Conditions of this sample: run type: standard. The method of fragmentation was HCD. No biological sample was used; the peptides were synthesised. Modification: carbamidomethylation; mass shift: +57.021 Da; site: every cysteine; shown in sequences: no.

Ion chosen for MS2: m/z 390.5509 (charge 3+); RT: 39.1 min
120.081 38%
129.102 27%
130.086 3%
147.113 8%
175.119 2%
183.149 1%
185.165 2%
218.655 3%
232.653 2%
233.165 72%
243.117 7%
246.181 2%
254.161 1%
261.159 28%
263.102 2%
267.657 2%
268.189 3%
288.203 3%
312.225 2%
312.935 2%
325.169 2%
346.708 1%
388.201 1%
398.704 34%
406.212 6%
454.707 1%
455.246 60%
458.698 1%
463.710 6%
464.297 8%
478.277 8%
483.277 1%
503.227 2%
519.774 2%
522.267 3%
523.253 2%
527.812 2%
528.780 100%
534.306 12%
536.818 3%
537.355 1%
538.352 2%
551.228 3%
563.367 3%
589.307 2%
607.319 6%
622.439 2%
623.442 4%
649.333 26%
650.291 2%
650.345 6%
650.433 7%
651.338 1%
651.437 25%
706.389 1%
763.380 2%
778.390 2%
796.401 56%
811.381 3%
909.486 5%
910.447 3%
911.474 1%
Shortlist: {"IFLFDKCVK": "99%"}
Mods: only the fixed ones | Chemical formula: C56H88N12O13S | Calculated monoisotopic mass: 1168.6315 Da | Mass error: -0.5 ppm | Intensity explained: 79% | Backbone bonds with an ion: 8 of 8 | Measured neutral mass: 1168.631 Da | Residues whose order the peaks leave open: none
Peak labels: 528.780 (y(8) 2+); 233.165 (a(2)); 455.246 (y(7) 2+); 796.401 (y(6)); 120.081 (imm(F)); 398.704 (y(6) 2+); 261.159 (b(2)); 129.102 (y(1)-H2O); 649.333 (y(5)); 534.306 (y(4)); 147.113 (y(1)); 406.212 (y(3)); 909.486 (y(7)); 130.086 (y(1)-NH3); 551.228 (int(FDKC)); 778.390 (y(6)-H2O); 519.774 (y(8)-H2O 2+); 523.253 (int(FLFD)); 325.169 (y(5) 2+); 503.227 (int(DKCV)); 267.657 (y(4) 2+); 246.181 (y(2)); 263.102 (int(FD)); 388.201 (y(3)-H2O)